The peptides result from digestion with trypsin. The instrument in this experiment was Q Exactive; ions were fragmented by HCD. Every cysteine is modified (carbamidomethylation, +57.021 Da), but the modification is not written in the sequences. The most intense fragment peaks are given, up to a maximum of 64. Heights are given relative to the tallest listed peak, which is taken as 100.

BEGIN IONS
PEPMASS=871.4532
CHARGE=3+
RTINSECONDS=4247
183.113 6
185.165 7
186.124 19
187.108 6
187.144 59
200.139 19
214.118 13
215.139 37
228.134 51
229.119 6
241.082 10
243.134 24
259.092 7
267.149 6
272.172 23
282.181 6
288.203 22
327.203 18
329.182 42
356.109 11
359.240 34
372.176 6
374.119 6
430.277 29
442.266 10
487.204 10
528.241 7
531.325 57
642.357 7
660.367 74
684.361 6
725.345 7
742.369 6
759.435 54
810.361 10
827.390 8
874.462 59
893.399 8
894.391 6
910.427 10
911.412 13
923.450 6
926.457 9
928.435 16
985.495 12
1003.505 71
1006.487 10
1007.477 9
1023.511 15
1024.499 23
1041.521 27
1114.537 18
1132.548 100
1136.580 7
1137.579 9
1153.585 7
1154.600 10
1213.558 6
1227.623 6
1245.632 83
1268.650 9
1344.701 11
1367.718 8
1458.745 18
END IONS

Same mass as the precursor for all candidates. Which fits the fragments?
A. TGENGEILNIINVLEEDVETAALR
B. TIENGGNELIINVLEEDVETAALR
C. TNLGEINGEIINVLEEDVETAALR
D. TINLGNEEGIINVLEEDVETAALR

D (TINLGNEEGIINVLEEDVETAALR). b and y ions that find a matching peak: 18 for A, 18 for B, 19 for C and 21 for D.

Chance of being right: 0.99
Assignments: 288.203 is y(2)+; 359.240 is y(3)+; 430.277 is y(4)+; 531.325 is y(5)+; 660.367 is y(6)+; 759.435 is y(7)+; 874.462 is y(8)+; 1003.505 is y(9)+; 1132.548 is y(10)+; 1245.632 is y(11)+; 1344.701 is y(12)+; 1458.745 is y(13)+; 215.139 is b(2)+; 329.182 is b(3)+; 442.266 is b(4)+; 742.369 is b(7)+; 928.435 is b(9)+; 1041.521 is b(10)+; 1154.600 is b(11)+; 1268.650 is b(12)+; 1367.718 is b(13)+; 642.357 is y(6)-H2O+; 985.495 is y(9)-H2O+; 1114.537 is y(10)-H2O+; 1227.623 is y(11)-H2O+; 725.345 is b(7)-NH3+; 910.427 is b(9)-H2O+; 911.412 is b(9)-NH3+; 1023.511 is b(10)-H2O+; 1024.499 is b(10)-NH3+; 1137.579 is b(11)-NH3+; 187.144 is a(2)+; 186.124 is internal NV-CO; 200.139 is internal IN-CO; 214.118 is internal NV; 228.134 is internal IN; 229.119 is internal VE; 241.082 is internal EE-H2O; 243.134 is internal LE; 259.092 is internal EE; 327.203 is internal INV; 356.109 is internal EED-H2O; 372.176 is internal LEE; 374.119 is internal EED; 487.204 is internal LEED